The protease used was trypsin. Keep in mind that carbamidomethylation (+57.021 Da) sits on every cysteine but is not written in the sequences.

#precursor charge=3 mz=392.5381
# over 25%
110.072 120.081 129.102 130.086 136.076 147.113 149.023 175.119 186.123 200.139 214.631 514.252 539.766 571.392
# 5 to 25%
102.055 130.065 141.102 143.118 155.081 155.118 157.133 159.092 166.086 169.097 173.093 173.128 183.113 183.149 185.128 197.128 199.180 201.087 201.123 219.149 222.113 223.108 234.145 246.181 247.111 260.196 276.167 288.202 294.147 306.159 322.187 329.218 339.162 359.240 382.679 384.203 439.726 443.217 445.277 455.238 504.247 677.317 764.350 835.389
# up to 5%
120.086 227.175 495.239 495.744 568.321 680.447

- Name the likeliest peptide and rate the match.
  {"NLLASYAHMR": "firm, 99%"}

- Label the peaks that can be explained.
  110.07 = imm H, 136.08 = imm Y, 175.12 = y1, 200.14 = a2, 222.11 = y3^2, 306.16 = y2, 339.16 = y5^2, 382.68 = y6^2, 443.22 = y3, 514.25 = y4, 677.32 = y5, 764.35 = y6, 835.39 = y7

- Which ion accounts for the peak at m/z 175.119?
  You are looking at y1 at m/z 175.119, which corresponds to the last residue (R), charge 1+.

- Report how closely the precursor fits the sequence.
  The computed m/z is 392.5378; the error is therefore +0.6 ppm.

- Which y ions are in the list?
  y1, y2, y3, y4, y5, y6 and y7.

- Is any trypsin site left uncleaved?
  Missed cleavages: none.